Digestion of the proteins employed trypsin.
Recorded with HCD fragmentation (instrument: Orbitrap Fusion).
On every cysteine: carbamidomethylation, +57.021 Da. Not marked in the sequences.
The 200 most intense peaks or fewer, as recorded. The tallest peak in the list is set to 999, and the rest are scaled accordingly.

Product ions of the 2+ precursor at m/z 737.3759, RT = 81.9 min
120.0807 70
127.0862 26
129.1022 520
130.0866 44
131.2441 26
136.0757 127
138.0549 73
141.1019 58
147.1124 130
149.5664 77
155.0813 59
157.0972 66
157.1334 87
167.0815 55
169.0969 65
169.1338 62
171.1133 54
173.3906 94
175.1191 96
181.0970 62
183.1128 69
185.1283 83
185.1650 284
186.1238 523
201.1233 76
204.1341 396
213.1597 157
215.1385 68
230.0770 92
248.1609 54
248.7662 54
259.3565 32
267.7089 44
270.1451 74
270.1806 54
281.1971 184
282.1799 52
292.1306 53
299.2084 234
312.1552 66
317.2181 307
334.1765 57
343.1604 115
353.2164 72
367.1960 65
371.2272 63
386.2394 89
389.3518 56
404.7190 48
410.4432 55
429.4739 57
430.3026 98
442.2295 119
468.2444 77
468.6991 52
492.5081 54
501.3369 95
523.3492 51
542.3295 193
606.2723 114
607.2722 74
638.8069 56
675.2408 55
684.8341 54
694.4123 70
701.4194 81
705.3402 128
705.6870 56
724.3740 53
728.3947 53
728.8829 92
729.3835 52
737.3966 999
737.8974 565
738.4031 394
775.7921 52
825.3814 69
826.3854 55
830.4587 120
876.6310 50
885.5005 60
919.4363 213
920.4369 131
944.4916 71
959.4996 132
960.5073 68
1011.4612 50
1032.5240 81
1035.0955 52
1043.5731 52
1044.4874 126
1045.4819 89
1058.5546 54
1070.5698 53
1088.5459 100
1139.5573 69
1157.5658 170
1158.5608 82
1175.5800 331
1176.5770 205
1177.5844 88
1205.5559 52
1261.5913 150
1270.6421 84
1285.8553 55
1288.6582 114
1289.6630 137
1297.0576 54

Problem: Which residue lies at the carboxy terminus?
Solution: K, lysine.

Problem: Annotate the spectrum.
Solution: 129.10 = y1-H2O; 185.17 = a2; 299.21 = a3; 919.44 = y8; 213.16 = b2; 1261.59 = y11; 920.44 = y8 M+1; 147.11 = y1; 705.34 = y6; 442.23 = b4; 606.27 = y5; 1032.52 = y9; 607.27 = y5 M+1; 248.16 = y2; 130.09 = y1-NH3

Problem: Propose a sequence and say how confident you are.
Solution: VLNDIDVVNEDTK [secure, 99%]

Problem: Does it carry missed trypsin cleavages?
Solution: Missed cleavages: none.